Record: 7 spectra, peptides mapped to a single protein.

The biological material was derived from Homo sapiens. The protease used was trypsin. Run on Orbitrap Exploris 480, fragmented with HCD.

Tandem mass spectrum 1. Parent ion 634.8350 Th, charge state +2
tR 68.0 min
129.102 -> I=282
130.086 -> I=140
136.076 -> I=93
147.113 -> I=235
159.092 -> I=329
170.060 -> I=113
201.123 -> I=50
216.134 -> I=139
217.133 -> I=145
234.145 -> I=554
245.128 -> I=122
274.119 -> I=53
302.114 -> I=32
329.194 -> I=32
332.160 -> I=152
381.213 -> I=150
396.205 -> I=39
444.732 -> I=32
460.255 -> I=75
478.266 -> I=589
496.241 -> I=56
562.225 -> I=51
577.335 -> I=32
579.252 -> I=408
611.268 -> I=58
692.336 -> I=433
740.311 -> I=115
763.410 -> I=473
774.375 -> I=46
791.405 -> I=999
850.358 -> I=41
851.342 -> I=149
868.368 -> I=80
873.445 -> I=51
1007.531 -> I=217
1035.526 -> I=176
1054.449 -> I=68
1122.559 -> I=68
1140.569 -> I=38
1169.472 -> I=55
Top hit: RYGSDIVPFSK
Confidence: confident, 99%
Assignments: y1+ (147.113), y2+ (234.145), y3+ (381.213), y4+ (478.266), y5+ (577.335), b5+ (579.252), b6+ (692.336), b7+ (791.405), b7++ (396.205), b8++ (444.732), b9+ (1035.526), b10+ (1122.559), y1-H2O+ (129.102), y1-NH3+ (130.086), y2-H2O+ (216.134), y4-H2O+ (460.255), b5-NH3+ (562.225), b7-NH3+ (774.375), a7+ (763.410), a9+ (1007.531), PF-CO internal (217.133), PF internal (245.128), PFS internal (332.160), imm(Y) (136.076)

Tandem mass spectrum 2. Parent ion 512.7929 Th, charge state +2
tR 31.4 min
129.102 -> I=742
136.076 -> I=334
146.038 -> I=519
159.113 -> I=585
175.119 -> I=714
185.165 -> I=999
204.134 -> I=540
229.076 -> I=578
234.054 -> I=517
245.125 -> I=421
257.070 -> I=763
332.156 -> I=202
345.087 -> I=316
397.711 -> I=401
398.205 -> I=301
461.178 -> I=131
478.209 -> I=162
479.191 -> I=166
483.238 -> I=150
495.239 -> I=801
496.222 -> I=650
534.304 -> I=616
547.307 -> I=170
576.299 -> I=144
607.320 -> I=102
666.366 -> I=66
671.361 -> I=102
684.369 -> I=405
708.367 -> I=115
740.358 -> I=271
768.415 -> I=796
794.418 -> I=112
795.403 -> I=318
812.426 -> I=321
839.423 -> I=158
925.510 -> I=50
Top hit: VIQHETIGK
Confidence: confident, 99%
Assignments: y2+ (204.134), y5+ (547.307), y6+ (684.369), y7+ (812.426), y8+ (925.510), b5+ (607.320), b6+ (708.367), y1-H2O+ (129.102), y7-H2O+ (794.418), y7-NH3+ (795.403), y7-H2O++ (397.711), y7-NH3++ (398.205), a2+ (185.165)

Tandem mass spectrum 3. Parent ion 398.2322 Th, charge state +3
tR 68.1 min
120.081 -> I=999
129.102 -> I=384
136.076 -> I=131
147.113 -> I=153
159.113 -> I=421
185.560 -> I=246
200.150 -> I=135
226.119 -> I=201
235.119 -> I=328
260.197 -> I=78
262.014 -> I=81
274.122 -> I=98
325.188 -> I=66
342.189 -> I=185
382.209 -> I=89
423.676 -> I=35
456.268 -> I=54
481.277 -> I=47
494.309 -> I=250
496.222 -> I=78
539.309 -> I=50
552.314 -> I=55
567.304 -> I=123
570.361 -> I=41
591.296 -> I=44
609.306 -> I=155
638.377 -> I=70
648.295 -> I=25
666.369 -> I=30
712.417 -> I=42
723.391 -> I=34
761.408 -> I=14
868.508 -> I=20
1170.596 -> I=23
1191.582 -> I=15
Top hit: PQVGVAFPHIK
Confidence: confident, 99%
Assignments: y1+ (147.113), y2+ (260.197), y4+ (494.309), y6+ (712.417), y8+ (868.508), b2+ (226.119), b3+ (325.188), b4+ (382.209), b5+ (481.277), b6+ (552.314), y1-H2O+ (129.102), PH internal (235.119), imm(F) (120.081)

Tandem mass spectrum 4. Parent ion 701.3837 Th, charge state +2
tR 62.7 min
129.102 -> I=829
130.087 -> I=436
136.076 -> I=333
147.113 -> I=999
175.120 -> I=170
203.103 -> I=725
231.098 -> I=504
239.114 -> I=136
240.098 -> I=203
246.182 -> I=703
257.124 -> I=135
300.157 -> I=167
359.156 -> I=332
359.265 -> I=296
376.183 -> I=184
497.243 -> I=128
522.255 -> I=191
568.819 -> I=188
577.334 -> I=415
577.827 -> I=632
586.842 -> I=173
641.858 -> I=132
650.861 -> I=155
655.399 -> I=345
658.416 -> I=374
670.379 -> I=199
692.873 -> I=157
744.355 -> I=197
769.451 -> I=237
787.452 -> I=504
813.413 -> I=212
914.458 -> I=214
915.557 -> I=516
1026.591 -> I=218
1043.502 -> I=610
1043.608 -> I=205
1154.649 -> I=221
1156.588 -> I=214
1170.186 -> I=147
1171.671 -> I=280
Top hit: TEQQKEGLEIVK
Confidence: confident, 99%
Assignments: y1+ (147.113), y2+ (246.182), y3+ (359.265), y6+ (658.416), y7+ (787.452), y8+ (915.557), y9+ (1043.608), y10+ (1171.671), y11++ (650.861), b2+ (231.098), b3+ (359.156), b6+ (744.355), b8+ (914.458), b9+ (1043.502), b9++ (522.255), b10+ (1156.588), y1-H2O+ (129.102), y1-NH3+ (130.087), y7-H2O+ (769.451), y9-NH3+ (1026.591), y10-NH3+ (1154.649), y10-H2O++ (577.334), y10-NH3++ (577.827), y11-H2O++ (641.858), a2+ (203.103), parent-NH3++ (692.873), QQ internal (257.124), EGL internal (300.157)

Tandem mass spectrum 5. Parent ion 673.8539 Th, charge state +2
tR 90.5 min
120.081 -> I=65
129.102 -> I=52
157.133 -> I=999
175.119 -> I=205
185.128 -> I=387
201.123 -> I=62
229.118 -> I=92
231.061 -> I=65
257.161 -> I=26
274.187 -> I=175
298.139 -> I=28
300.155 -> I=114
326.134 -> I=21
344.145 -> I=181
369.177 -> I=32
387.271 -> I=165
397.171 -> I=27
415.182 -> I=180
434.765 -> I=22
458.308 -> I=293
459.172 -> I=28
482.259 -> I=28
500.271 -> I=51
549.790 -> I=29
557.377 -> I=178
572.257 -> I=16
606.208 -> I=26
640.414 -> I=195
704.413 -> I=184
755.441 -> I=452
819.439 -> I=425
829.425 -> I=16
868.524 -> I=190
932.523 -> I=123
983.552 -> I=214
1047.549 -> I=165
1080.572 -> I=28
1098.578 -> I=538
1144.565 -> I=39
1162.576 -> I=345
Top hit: ALDDLDM(+15.99)VAIVR
Confidence: confident, 99%
Assignments: y1+ (175.119), y2+ (274.187), y3+ (387.271), y4+ (458.308), y5+ (557.377), y6+ (704.413), y7+ (819.439), y8+ (932.523), y9+ (1047.549), y10+ (1162.576), b2+ (185.128), b3+ (300.155), b4+ (415.182), y2-NH3+ (257.161), y6-CH4SO+ (640.414), y7-CH4SO+ (755.441), y8-CH4SO+ (868.524), y9-CH4SO+ (983.552), y10-CH4SO+ (1098.578), y10-H2O+ (1144.565), b4-H2O+ (397.171), a2+ (157.133), LD-CO internal (201.123), LD internal (229.118), DD internal (231.061), LDD internal (344.145), DDLD internal (459.172)

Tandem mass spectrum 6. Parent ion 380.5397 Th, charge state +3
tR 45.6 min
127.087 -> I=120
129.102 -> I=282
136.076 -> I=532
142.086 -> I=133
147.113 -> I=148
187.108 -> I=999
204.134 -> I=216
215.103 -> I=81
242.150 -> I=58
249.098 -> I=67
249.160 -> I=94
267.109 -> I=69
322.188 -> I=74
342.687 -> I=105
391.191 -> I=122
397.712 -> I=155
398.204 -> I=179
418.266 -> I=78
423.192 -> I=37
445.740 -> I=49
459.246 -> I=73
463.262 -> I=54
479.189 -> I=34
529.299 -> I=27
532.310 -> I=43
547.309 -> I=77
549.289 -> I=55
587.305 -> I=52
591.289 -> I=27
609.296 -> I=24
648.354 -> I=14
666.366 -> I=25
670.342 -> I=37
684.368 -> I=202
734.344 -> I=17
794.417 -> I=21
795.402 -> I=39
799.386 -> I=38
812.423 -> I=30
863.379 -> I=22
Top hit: DVIQHETIGK
Confidence: confident, 99%
Assignments: y1+ (147.113), y2+ (204.134), y4+ (418.266), y5+ (547.309), y6+ (684.368), y6++ (342.687), y7+ (812.423), y8++ (463.262), b2+ (215.103), y1-H2O+ (129.102), y5-H2O+ (529.299), y7-H2O+ (794.417), y7-NH3+ (795.402), y7-H2O++ (397.712), y7-NH3++ (398.204), a2+ (187.108), IQ internal (242.150), HE-H2O internal (249.098), HE internal (267.109)

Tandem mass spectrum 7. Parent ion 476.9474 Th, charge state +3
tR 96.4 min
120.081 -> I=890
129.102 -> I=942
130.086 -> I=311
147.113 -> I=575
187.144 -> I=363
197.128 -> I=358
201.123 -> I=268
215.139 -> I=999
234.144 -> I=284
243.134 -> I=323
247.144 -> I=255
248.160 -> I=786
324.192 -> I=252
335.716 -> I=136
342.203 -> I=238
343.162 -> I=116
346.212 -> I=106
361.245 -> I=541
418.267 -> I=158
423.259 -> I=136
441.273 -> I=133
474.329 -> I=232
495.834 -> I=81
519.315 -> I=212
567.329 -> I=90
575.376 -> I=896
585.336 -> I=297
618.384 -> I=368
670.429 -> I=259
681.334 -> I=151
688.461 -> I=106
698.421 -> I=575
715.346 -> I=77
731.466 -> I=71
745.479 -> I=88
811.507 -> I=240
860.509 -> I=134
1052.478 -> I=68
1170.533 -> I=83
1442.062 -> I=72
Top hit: EIVVQDGITLITK
Confidence: confident, 99%
Assignments: y1+ (147.113), y2+ (248.160), y3+ (361.245), y4+ (474.329), y5+ (575.376), y6+ (688.461), y7+ (745.479), y8+ (860.509), b2+ (243.134), b3+ (342.203), b4+ (441.273), y1-H2O+ (129.102), y1-NH3+ (130.086), y11-NH3++ (585.336), b3-H2O+ (324.192), b4-H2O+ (423.259), a2+ (215.139), VQD internal (343.162)

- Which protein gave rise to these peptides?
  X-ray repair cross-complementing protein 5 (XRCC5, P13010).

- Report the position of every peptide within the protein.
  DVIQHETIGK (116-125), VIQHETIGK (117-125), TEQQKEGLEIVK (198-209), RYGSDIVPFSK (315-325), ALDDLDMVAIVR (383-394), PQVGVAFPHIK (403-413), EIVVQDGITLITK (676-688).

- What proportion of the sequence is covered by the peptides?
  9% coverage, from 69 of 732 residues.